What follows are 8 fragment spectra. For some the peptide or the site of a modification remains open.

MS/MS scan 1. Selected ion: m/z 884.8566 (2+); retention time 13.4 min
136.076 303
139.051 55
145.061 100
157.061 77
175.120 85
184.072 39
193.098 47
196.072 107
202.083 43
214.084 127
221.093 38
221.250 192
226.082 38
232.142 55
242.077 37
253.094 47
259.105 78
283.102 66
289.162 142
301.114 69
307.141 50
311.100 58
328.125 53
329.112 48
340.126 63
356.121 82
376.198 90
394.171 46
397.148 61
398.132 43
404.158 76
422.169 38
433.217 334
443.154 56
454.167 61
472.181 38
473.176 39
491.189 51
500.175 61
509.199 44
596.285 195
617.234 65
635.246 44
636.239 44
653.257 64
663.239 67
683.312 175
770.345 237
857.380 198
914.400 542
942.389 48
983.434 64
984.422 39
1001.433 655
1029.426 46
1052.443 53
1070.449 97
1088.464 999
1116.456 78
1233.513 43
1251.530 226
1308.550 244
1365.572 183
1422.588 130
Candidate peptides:
- GSSS(fo)GGGYSSGSSSYGSGGR - 60%
- GSS(fo)SGGGYSSGSSSYGSGGR - 25%
- something else - 15%
These differ only in where the modification sits.
What each peak is (best match): 136.076 is imm. Y, 145.061 is b2, 175.120 is y1, 184.072 is int GSG-18, 193.098 is int GY-28, 202.083 is int GSG, 214.084 is b3-18, 221.093 is int GY, 232.142 is y2, 259.105 is int GSGG, 289.162 is y3, 329.112 is b4-18, 376.198 is y4, 433.217 is y5, 443.154 is b6-18, 500.175 is b7-18, 596.285 is y6, 663.239 is b8-18, 683.312 is y7, 770.345 is y8, 857.380 is y9, 914.400 is y10, 1001.433 is y11, 1070.449 is y12-18, 1088.464 is y12, 1233.513 is y13-18, 1251.530 is y13, 1308.550 is y14, 1365.572 is y15, 1422.588 is y16

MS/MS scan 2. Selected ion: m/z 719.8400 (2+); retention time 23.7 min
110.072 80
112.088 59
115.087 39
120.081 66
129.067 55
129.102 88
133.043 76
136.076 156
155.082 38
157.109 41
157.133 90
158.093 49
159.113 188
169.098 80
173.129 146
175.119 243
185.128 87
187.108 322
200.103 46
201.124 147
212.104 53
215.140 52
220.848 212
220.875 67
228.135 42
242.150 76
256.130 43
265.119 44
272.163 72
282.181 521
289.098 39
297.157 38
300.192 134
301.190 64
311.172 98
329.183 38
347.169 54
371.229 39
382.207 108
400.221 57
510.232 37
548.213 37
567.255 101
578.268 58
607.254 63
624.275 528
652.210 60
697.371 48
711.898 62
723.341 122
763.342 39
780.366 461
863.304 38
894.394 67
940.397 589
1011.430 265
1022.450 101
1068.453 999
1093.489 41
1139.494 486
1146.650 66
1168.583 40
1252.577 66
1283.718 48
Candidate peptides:
- VSLAGAC(cam)GVGGYGS(fo)R - 90%
What each peak is: 112.088 is imm. R-17, 129.067 is int AG, 133.043 is imm. C(cam), 136.076 is imm. Y, 157.109 is y1-18, 157.133 is int LA-28, 158.093 is y1-17, 159.113 is a2, 169.098 is b2-18, 173.129 is int SL-28, 175.119 is y1, 185.128 is int LA, 187.108 is b2, 200.103 is int AGA, 201.124 is int SL, 242.150 is int LAG, 272.163 is int SLA, 282.181 is b3-18, 289.098 is int GAC(cam), 300.192 is b3, 329.183 is int SLAG, 347.169 is y3, 371.229 is b4, 510.232 is y4, 567.255 is y5, 607.254 is y6-17, 624.275 is y6, 723.341 is y7, 763.342 is y8-17, 780.366 is y8, 940.397 is y9, 1011.430 is y10, 1068.453 is y11, 1139.494 is y12, 1252.577 is y13

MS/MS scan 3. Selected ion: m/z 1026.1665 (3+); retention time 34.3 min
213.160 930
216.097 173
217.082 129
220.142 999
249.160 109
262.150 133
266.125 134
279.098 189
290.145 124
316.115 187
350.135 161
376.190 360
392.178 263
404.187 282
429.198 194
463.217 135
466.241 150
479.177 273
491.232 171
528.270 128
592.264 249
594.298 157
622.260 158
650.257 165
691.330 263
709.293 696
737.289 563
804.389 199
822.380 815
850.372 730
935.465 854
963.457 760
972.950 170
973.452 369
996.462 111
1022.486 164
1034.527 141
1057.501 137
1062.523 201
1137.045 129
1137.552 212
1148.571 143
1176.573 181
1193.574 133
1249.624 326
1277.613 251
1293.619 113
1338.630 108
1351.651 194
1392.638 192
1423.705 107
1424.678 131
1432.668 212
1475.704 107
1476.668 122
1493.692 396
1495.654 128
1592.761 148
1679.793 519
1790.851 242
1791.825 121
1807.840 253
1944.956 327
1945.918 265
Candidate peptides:
- VLYDAEISQIHQSVTDTNVILSMDNS(fo)R - 40%
- VLYDAEISQIHQSVTDTNVILS(fo)MDNSR - 25%
- VLYDAEISQIHQSVTDT(fo)NVILSMDNSR - 20%
- something else - 15%
These differ only in where the modification sits.
What each peak is (best match): 213.160 is b2, 216.097 is int SQ, 217.082 is int TD, 266.125 is int HQ, 279.098 is int YD, 290.145 is y2, 316.115 is int DAE, 350.135 is int YDA, 392.178 is int LYD, 404.187 is y3, 429.198 is int DAEI, 463.217 is int LYDA, 466.241 is int SQIH, 479.177 is int YDAE, 650.257 is y5, 691.330 is b6, 737.289 is y6, 850.372 is y7, 963.457 is y8, 972.950 is y17^2, 973.452 is y17^2 M+1, 1062.523 is y9, 1137.045 is y20^2, 1137.552 is y20^2 M+1, 1176.573 is y10, 1193.574 is y21^2, 1277.613 is y11, 1293.619 is y23^2, 1392.638 is y12, 1432.668 is y25^2, 1476.668 is y13-17, 1493.692 is y13, 1592.761 is y14, 1679.793 is y15, 1807.840 is y16

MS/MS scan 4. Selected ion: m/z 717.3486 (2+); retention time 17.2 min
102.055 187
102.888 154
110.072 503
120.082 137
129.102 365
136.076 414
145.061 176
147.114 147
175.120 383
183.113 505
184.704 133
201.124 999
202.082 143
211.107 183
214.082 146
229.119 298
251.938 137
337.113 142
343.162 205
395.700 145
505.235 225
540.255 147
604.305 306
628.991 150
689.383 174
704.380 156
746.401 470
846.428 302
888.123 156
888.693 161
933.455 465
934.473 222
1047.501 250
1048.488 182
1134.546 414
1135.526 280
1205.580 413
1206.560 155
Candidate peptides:
- EVASNSELVQS(fo)SR - 45%
- EVASNSELVQSS(fo)R - 45%
These differ only in where the modification sits.
What each peak is (best match): 102.055 is a1, 175.120 is y1, 201.124 is a2, 202.082 is int SN, 211.107 is b2-18, 229.119 is b2, 343.162 is int VQS(fo), 505.235 is y4, 604.305 is y5, 846.428 is y7, 933.455 is y8, 1047.501 is y9, 1134.546 is y10, 1205.580 is y11

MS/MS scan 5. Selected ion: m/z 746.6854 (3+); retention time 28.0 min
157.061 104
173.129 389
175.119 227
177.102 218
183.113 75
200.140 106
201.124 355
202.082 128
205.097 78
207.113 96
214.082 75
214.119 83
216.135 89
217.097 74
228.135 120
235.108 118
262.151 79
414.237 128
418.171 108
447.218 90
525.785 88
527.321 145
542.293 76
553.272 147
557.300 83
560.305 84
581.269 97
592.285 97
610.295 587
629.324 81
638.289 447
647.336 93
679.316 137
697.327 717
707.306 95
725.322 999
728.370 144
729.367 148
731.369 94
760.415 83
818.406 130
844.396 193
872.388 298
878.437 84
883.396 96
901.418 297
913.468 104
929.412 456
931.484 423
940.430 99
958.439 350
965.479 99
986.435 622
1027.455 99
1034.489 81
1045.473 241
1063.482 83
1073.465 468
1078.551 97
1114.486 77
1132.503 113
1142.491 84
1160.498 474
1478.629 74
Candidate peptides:
- ISSSKGSLGGGFS(fo)SGGFSGGSFSR - 55%
- ISSSKGSLGGGFSS(fo)GGFSGGSFSR - 30%
- something else - 15%
These differ only in where the modification sits.
What each peak is (best match): 173.129 is a2, 175.119 is y1, 177.102 is int GF-28, 183.113 is b2-18, 201.124 is b2, 202.082 is int SGG, 205.097 is int GF, 207.113 is int FS-28, 216.135 is int SK, 217.097 is int FS-18, 228.135 is int LGG, 235.108 is int FS, 262.151 is y2, 542.293 is b6-18, 553.272 is y5, 560.305 is b6, 592.285 is y6-18, 610.295 is y6, 629.324 is b7-18, 647.336 is b7, 679.316 is y7-18, 697.327 is y7, 760.415 is b8, 844.396 is y8, 901.418 is y9, 913.468 is b11-18, 931.484 is b11, 940.430 is y10-18, 958.439 is y10, 1027.455 is y11-18, 1045.473 is y11, 1078.551 is b12, 1142.491 is y12-18, 1160.498 is y12, 1478.629 is y16

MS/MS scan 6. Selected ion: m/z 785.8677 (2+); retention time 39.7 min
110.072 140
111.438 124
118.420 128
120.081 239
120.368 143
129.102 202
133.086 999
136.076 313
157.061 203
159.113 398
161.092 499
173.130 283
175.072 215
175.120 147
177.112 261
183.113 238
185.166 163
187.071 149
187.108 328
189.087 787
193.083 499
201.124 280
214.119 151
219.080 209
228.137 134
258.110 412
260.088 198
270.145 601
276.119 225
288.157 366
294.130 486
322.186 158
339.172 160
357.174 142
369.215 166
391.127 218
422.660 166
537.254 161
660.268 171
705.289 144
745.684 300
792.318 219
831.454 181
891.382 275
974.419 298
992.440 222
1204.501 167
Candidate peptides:
- MSGDLSSNVTVSVTSS - 90%
What each peak is: 175.072 is y2-18, 193.083 is y2, 219.080 is b2, 260.088 is int SGD, 270.145 is int LSS-18, 276.119 is y3-18, 288.157 is int LSS, 294.130 is y3, 391.127 is b4, 660.268 is b7-18, 792.318 is b8, 891.382 is b9, 974.419 is b10-18, 992.440 is b10

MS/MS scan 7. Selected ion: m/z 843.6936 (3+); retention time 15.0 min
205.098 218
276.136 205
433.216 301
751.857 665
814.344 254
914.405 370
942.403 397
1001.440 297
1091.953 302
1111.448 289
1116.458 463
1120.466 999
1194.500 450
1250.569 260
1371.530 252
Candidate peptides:
- AAFGGSGGRGSSSGGGYS(fo)SGSSSYGSGGR - 25%
- something else - 75%
What each peak is: 205.098 is int FG, 276.136 is int AFG, 433.216 is y5, 914.405 is y10, 1001.440 is y11, 1091.953 is y25^2, 1111.448 is y26-18^2, 1116.458 is y12, 1120.466 is y26^2, 1250.569 is b16

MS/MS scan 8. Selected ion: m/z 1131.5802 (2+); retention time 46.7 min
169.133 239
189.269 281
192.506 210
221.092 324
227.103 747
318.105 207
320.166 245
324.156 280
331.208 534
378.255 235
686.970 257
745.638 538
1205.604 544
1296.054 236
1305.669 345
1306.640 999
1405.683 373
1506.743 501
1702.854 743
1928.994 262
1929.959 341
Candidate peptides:
- GYLPEPVTVTWNSGTLTN(deam)GVR - 85%
- something else - 15%
What each peak is: 221.092 is b2, 227.103 is int PE, 324.156 is int PEP, 331.208 is y3, 1205.604 is y11, 1306.640 is y12, 1405.683 is y13, 1506.743 is y14, 1702.854 is y16, 1928.994 is y18

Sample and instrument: This sample is of Toxoplasma gondii RH origin. The sample: strain: RH TIR1; material: tachyzoites grown in human foreskin fibroblasts; genotype: parental (RHTIR1); treatment: no auxin (IAA); time: 48 h post-infection; extract: anti-HA immunoprecipitate. Proteins were proteolysed with trypsin. Setup: Q Exactive HF, HCD.